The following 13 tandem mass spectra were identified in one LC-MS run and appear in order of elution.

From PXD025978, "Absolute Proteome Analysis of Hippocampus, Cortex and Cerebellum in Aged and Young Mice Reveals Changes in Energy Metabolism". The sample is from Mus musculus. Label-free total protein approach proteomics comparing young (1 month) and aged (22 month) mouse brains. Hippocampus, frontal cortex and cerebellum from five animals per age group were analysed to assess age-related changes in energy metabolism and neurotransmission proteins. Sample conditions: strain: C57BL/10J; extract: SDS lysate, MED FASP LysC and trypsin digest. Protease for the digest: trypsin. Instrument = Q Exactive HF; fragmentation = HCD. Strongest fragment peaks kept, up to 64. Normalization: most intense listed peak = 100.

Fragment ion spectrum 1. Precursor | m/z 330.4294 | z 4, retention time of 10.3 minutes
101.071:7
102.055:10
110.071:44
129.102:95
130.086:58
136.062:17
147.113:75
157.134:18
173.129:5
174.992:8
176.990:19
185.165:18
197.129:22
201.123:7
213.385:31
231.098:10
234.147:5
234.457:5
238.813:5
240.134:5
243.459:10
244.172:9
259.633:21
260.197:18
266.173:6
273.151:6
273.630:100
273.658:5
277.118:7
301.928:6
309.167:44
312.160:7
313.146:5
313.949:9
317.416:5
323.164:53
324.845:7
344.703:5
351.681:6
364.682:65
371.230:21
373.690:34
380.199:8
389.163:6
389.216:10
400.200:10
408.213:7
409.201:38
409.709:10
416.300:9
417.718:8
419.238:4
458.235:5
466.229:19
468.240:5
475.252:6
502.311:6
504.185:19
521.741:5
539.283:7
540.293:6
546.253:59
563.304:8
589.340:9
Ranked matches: {"HRDHVTANQLK": "99%"}
Precursor error: -1.3 ppm
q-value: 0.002
Stretches of unproven order: H1-H4, A7-N8
Fragment annotation: y1 (147.11) | y2 (260.20) | b4 (546.25) | b4 2+ (273.63) | b5 2+ (323.16) | b6 2+ (373.69) | b8 2+ (466.23) | y1-H2O (129.10) | y1-NH3 (130.09) | y3-NH3 (371.23) | b6-H2O 2+ (364.68) | b7-H2O 2+ (400.20) | b9-NH3 2+ (521.74) | a2 (266.17) | internal VT-CO (173.13) | internal VT (201.12) | immonium Q (101.07) | immonium H (110.07)

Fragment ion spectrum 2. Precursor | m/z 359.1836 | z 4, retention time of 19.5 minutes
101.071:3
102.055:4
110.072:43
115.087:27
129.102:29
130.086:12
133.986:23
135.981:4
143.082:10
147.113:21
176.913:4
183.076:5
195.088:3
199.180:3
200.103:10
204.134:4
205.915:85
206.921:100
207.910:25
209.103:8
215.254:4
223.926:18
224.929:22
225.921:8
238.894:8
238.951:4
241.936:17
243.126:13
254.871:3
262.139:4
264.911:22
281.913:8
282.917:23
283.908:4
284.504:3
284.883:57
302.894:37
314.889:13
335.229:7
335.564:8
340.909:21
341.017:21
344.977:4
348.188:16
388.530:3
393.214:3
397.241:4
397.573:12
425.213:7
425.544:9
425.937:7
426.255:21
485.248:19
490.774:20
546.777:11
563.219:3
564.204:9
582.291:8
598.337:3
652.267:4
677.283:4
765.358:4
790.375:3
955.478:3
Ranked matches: {"AAQAHEDIIHGSGK": "99%"}
Precursor error: -0.4 ppm
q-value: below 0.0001
Stretches of unproven order: E6-I8, G11-S12
Fragment annotation: y1 (147.11) | y2 (204.13) | y4 (348.19) | y5 (485.25) | y5 2+ (243.13) | y6 (598.34) | y9 (955.48) | y10 2+ (546.78) | y11 2+ (582.29) | y11 3+ (388.53) | b2 (143.08) | y1-H2O (129.10) | y1-NH3 (130.09) | a2 (115.09) | immonium Q (101.07) | immonium E (102.06) | immonium H (110.07)

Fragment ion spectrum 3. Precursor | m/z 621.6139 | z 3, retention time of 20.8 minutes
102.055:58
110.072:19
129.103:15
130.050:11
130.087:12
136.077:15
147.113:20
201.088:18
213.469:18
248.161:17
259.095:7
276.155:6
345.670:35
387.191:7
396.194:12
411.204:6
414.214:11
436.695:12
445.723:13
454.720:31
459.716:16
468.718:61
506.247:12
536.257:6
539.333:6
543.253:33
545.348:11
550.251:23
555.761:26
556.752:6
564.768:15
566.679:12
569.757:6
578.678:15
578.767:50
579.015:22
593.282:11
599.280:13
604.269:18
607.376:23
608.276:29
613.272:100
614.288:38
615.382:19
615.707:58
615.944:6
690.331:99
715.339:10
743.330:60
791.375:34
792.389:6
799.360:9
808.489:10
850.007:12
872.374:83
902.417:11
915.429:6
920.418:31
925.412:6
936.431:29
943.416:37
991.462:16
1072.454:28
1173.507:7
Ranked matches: {"REQEAEEAETPSTEEK": "99%"}
Precursor error: +1.1 ppm
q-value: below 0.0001
Stretches of unproven order: R1-Q3, T13-E14
Fragment annotation: y1 (147.11) | y2 (276.16) | y4 (506.25) | y5 (593.28) | y6 (690.33) | y6 2+ (345.67) | y7 (791.38) | y7 2+ (396.19) | y8 (920.42) | y9 (991.46) | b3 (414.21) | b4 (543.25) | b5 (614.29) | b6 (743.33) | b7 (872.37) | b7 2+ (436.70) | b8 (943.42) | b9 (1072.45) | b10 (1173.51) | y1-H2O (129.10) | y1-NH3 (130.09) | y3-H2O (387.19) | y8-H2O (902.42) | b8-H2O (925.41) | a6 (715.34) | parent-NH3 3+ (615.94) | internal EA (201.09) | internal EE (259.10) | immonium E (102.06)

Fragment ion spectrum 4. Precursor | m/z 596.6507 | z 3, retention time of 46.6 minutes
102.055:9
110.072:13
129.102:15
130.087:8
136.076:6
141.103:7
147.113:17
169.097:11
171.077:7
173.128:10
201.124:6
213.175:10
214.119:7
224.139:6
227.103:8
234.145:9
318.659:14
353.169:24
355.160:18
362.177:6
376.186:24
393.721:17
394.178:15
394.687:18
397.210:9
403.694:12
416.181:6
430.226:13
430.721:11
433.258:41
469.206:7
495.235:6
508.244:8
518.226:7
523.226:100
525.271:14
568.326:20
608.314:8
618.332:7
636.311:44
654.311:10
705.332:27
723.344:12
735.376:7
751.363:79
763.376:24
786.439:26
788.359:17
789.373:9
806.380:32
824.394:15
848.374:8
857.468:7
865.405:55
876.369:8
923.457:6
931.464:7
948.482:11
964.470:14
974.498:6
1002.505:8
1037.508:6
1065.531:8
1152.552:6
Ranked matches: {"RPPPEGEPAAPASGVLDK": "90%"}
Precursor error: +5.0 ppm
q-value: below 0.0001
Stretches of unproven order: R1-E7, P11-D17
Fragment annotation: y1 (147.11) | y8 (786.44) | y8 2+ (393.72) | y9 (857.47) | b7 (763.38) | b8 2+ (430.72) | b9 (931.46) | b10 (1002.51) | y1-H2O (129.10) | y1-NH3 (130.09) | a7 (735.38) | immonium E (102.06)
Apparently also in the isolation window: HGAGAEISTVNPEQYSK (3+), giving y2 (234.15) | y3 (397.21) | b6 (523.23) | y4 (525.27) | b7 (636.31) | y5 (654.31) | b8 (723.34) | y6 (751.36) | b9 (824.39) | y7 (865.41) | b10 (923.46) | y8 (964.47) | b11 (1037.51) | y10 (1152.55)

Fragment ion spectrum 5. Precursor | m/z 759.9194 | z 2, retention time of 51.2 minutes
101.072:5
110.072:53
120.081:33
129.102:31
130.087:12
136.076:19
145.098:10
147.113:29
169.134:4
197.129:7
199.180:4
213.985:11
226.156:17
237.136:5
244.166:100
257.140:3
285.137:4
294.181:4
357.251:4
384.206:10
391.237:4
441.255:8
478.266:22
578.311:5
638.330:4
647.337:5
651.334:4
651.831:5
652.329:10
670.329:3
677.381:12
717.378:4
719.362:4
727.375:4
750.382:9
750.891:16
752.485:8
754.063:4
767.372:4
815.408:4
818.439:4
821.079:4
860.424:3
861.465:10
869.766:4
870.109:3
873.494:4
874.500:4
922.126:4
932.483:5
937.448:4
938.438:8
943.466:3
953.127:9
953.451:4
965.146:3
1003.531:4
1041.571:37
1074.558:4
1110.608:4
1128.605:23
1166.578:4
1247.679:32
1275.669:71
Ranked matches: {"LLQRIQSSDSFPK": "90%"}
Precursor error: +2.7 ppm
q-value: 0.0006
Stretches of unproven order: L1-Q6, S7-D9
Fragment annotation: y1 (147.11) | y2 (244.17) | y3 (391.24) | y4 (478.27) | b6 (752.49) | b9 (1041.57) | b10 (1128.61) | b11 (1275.67) | y1-H2O (129.10) | y1-NH3 (130.09) | y2-H2O (226.16) | a2 (199.18) | a11 (1247.68) | immonium Q (101.07) | immonium F (120.08)

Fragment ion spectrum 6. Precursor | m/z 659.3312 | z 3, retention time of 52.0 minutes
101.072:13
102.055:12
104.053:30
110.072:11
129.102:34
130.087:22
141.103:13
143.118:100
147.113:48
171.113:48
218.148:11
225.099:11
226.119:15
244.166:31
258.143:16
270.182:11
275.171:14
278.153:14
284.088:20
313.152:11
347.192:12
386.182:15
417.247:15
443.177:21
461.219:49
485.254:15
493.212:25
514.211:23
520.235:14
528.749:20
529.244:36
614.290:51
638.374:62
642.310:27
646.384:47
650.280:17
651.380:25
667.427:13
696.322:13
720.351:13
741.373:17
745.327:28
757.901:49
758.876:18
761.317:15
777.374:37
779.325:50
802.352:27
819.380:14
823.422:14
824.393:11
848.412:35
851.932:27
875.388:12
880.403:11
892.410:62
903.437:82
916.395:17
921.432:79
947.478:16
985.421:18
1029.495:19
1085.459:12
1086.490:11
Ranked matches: {"GLCGMGGPRTVVAGSSEAAQK": "99%"}
Precursor error: +5.2 ppm
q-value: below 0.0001
Stretches of unproven order: G1-L2, G6-V11, S15-E17
Fragment annotation: y1 (147.11) | y2 (275.17) | y4 (417.25) | y7 (720.35) | y8 (777.37) | y9 (848.41) | y10 (947.48) | y16 2+ (757.90) | y17 2+ (823.42) | y18 2+ (851.93) | y19 2+ (903.44) | b2 (171.11) | b11 (1029.50) | y1-H2O (129.10) | y1-NH3 (130.09) | y2-NH3 (258.14) | a2 (143.12) | internal VVA (270.18) | immonium Q (101.07) | immonium E (102.06) | immonium M (104.05)

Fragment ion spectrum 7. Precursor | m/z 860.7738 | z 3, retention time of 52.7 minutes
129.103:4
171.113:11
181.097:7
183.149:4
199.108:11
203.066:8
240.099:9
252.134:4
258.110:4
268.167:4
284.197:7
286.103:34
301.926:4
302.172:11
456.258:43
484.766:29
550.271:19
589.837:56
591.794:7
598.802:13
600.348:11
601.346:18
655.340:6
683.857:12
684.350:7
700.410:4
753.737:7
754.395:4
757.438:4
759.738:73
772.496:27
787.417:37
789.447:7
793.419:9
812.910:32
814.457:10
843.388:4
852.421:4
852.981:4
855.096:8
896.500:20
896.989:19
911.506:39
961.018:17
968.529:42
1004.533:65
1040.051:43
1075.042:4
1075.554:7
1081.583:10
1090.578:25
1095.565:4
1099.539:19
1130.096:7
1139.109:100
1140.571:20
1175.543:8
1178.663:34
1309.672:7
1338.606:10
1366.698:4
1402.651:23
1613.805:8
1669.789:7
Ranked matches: {"DSTPTASESQRLEPLGPGGVSGRPGK": "99%"}
Precursor error: +2.2 ppm
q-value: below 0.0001
Stretches of unproven order: D1-S2, Q10-E13, P14-L15, S21-R23, P24-K26
Fragment annotation: y6 (601.35) | y7 (700.41) | y8 (757.44) | y9 (814.46) | y10 (911.51) | y10 2+ (456.26) | y11 (968.53) | y11 2+ (484.77) | y13 (1178.66) | y13 2+ (589.84) | y17 2+ (852.98) | y18 2+ (896.50) | y19 2+ (961.02) | y20 2+ (1004.53) | y21 2+ (1040.05) | y22 2+ (1090.58) | y23 2+ (1139.11) | y23 3+ (759.74) | y24 3+ (793.42) | b2 (203.07) | b13 (1402.65) | b16 (1669.79) | b23 2+ (1140.57) | y1-H2O (129.10) | y22-H2O 2+ (1081.58) | y23-H2O 2+ (1130.10) | b3-H2O (286.10) | parent-NH3 3+ (855.10) | internal LG (171.11) | internal TP-H2O (181.10) | internal TP (199.11) | internal PLG (268.17)

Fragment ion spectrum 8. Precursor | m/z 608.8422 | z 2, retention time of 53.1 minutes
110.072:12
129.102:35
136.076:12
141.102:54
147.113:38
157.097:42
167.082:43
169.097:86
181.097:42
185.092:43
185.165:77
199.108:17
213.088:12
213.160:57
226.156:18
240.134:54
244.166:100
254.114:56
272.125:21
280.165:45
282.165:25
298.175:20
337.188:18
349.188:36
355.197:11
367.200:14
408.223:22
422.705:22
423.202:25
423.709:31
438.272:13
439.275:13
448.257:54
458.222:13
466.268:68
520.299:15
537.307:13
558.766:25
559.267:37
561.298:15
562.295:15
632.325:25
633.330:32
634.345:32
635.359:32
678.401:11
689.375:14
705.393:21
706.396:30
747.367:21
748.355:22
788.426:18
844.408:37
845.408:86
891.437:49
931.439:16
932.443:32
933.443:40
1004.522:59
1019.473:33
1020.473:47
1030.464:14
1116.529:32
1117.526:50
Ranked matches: {"IVICVQQTANK": "90%"}
Precursor error: +4.4 ppm
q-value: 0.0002
Stretches of unproven order: I1-V2, V5-Q6, Q7-N10
Fragment annotation: y1 (147.11) | y5 (561.30) | y7 (788.43) | y8 (891.44) | y9 (1004.52) | b2 (213.16) | y1-H2O (129.10) | a2 (185.17)

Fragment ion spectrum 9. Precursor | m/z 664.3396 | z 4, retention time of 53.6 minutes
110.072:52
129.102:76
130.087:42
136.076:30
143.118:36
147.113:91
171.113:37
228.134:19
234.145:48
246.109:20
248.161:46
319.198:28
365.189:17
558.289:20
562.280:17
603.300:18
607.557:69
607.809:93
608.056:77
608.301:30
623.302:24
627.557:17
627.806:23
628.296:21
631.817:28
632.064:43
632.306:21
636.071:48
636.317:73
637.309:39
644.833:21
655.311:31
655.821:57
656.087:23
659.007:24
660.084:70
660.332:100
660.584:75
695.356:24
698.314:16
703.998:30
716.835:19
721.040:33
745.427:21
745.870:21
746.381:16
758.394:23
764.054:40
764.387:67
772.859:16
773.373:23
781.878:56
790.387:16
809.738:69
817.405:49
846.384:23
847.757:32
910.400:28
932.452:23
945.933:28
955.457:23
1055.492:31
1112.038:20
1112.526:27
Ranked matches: {"INHEGEVNRARYMPQNPCIIATK": "99%"}
Precursor error: +2.9 ppm
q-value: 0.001
Stretches of unproven order: G5-N16, P17-C18
Fragment annotation: y1 (147.11) | y2 (248.16) | y3 (319.20) | y7 (745.43) | y19 3+ (721.04) | y20 3+ (764.05) | y21 3+ (809.74) | y21 4+ (607.56) | y22 3+ (847.76) | y22 4+ (636.07) | b2 (228.13) | b3 (365.19) | b16 2+ (955.46) | b16 3+ (637.31) | b18 2+ (1055.49) | b18 3+ (704.00) | b19 2+ (1112.04) | y1-H2O (129.10) | y1-NH3 (130.09) | parent-NH3 4+ (660.08) | immonium H (110.07) | immonium Y (136.08) | y21 4+ isotope (607.81) | y21 4+ 2nd isotope (608.06) | y21 4+ 3rd isotope (608.30) | y22 4+ isotope (636.32) | parent-NH3 4+ isotope (660.33) | parent-NH3 4+ 2nd isotope (660.58) | y20 3+ isotope (764.39)

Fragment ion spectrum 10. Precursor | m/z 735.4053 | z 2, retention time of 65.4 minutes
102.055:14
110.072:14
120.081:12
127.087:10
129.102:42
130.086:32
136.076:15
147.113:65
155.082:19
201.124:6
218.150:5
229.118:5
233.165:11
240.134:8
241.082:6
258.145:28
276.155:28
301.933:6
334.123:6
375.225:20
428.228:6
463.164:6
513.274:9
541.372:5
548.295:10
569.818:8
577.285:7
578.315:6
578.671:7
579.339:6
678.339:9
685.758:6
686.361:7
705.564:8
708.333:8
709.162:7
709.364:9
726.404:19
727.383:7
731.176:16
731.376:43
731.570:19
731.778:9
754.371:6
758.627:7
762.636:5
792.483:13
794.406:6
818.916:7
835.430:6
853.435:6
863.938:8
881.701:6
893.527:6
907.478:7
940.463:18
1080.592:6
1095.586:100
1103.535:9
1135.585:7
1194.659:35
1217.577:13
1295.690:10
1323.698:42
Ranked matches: {"LFYRVLTSDVEK": "90%"}
Precursor error: +2.4 ppm
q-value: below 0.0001
Stretches of unproven order: L1-L6, S8-D9
Fragment annotation: y1 (147.11) | y2 (276.16) | y3 (375.23) | y5 (577.29) | y6 (678.34) | b6 (792.48) | b7 (893.53) | b9 (1095.59) | b9 2+ (548.30) | b10 (1194.66) | b11 (1323.70) | y1-H2O (129.10) | y1-NH3 (130.09) | y2-H2O (258.15) | a2 (233.17) | parent-H2O 2+ (726.40) | internal VE-CO (201.12) | internal VE (229.12) | immonium E (102.06) | immonium F (120.08) | immonium Y (136.08)
Apparently also in the isolation window: M[Oxidation]WEVLESTTQTK (2+), giving b2 (334.12) | b3 (463.16) | y5 (578.32) | y8 (907.48) | y10 (1135.59)

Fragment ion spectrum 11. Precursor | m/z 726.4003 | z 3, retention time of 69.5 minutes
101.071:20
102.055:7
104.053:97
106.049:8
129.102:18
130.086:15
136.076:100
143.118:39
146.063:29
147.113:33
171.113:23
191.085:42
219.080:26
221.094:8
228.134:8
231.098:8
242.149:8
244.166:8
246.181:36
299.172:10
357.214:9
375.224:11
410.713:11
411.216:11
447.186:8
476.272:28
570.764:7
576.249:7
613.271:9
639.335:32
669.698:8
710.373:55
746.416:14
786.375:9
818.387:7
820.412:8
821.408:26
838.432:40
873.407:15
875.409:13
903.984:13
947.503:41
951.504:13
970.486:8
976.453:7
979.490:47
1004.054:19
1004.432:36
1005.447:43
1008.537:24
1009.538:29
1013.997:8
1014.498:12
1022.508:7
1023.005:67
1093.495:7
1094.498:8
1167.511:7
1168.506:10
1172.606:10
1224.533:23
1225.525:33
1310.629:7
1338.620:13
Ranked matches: {"GLLSSLDHTSIRRGFQVYK": "90%"}
Precursor error: +1.7 ppm
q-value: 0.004
Stretches of unproven order: G1-L2, S5-D7, H8-Y18
Fragment annotation: y1 (147.11) | y12 2+ (746.42) | y15 2+ (903.98) | y16 2+ (947.50) | y17 2+ (1004.05) | y17 3+ (669.70) | b2 (171.11) | y1-H2O (129.10) | y1-NH3 (130.09) | a2 (143.12) | immonium Q (101.07) | immonium Y (136.08)

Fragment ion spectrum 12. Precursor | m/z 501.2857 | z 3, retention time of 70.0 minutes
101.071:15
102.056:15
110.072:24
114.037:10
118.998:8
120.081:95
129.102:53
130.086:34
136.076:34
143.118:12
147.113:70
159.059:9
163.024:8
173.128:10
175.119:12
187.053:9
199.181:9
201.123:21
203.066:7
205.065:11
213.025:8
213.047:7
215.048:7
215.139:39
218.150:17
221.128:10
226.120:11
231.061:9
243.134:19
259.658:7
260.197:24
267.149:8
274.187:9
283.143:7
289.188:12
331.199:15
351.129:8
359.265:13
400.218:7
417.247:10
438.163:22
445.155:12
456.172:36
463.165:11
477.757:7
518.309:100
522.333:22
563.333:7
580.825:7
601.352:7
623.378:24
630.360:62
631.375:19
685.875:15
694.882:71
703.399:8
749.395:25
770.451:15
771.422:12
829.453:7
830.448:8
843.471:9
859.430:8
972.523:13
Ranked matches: {"IEVRFPETIQAAK": "99%"}
Precursor error: +3.5 ppm
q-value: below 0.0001
Stretches of unproven order: R4-E7
Fragment annotation: y1 (147.11) | y2 (218.15) | y3 (289.19) | y4 (417.25) | y6 (631.38) | y10 2+ (580.83) | y11 2+ (630.36) | y12 2+ (694.88) | b2 (243.13) | b8 (972.52) | y1-H2O (129.10) | y1-NH3 (130.09) | y2-NH3 (201.12) | y4-NH3 (400.22) | y12-H2O 2+ (685.88) | b8-H2O 2+ (477.76) | a2 (215.14) | immonium Q (101.07) | immonium E (102.06) | immonium F (120.08)

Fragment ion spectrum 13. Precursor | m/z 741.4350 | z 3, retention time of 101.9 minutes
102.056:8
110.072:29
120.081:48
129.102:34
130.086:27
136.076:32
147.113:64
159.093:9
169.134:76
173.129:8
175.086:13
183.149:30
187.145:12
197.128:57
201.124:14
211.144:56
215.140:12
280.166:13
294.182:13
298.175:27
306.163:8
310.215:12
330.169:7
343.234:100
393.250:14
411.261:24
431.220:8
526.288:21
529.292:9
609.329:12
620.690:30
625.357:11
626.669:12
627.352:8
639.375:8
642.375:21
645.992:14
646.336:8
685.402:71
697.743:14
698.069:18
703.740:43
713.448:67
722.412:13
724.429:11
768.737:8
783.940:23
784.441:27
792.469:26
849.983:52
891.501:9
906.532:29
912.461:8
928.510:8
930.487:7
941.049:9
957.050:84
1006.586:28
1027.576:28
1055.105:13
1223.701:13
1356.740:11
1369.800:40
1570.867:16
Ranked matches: {"IPVTLDTIPVFQRGGSVVPVK": "90%"}
Precursor error: -0.1 ppm
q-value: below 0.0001
Stretches of unproven order: T7-I8, P9-V18, P19-V20
Fragment annotation: y1 (147.11) | y3 (343.23) | y13 (1369.80) | y13 2+ (685.40) | y15 2+ (792.47) | y16 2+ (849.98) | y17 2+ (906.53) | y18 2+ (957.05) | y19 2+ (1006.59) | y20 2+ (1055.11) | y20 3+ (703.74) | b2 (211.14) | b3 (310.22) | b4 (411.26) | b6 (639.38) | y1-H2O (129.10) | y1-NH3 (130.09) | y8-H2O (724.43) | b4-H2O (393.25) | b7-H2O (722.41) | a2 (183.15) | internal PV-CO (169.13) | internal VT-CO (173.13) | internal TL-CO (187.15) | internal PV (197.13) | internal VT (201.12) | internal TL (215.14) | internal PVT-H2O (280.17) | internal PVT (298.18) | internal TLD (330.17) | internal PVTLD (526.29) | immonium F (120.08)